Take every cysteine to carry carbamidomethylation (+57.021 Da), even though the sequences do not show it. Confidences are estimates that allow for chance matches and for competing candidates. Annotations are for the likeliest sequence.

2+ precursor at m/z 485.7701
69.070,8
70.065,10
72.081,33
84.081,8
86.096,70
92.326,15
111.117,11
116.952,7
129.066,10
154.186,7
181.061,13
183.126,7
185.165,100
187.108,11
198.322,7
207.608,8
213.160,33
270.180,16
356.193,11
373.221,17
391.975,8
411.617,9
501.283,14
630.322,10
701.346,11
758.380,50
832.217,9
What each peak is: 185.17 a2, 86.10 immonium L/I, 758.38 y8, 72.08 immonium V, 213.16 b2, 373.22 y3, 270.18 b3, 501.28 y5, 356.19 y3-NH3, 129.07 internal GA, 630.32 y6, 70.07 immonium P
Leading candidate: LVGAEGAPTR
Match confidence: almost certain
Elemental formula: C41H71N13O14 | Monoisotopic mass: 969.5243 Da | Backbone bonds with an ion: 5 of 9 | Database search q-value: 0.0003 | Measured neutral mass: 969.526 Da

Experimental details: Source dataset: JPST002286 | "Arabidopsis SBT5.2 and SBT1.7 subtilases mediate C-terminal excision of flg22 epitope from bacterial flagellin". Conditions of this sample: organism: Arabidopsis thaliana; strain: Columbia; material: native 2D gel piece of submerged culture medium; genotype: wild type; medium: B5 liquid medium with 1% sucrose; extract: in-gel Lys-C/trypsin digest; in-gel activity: highest active spot. The digestion used trypsin. Peptides were fragmented with HCD and the spectra were recorded on Q Exactive.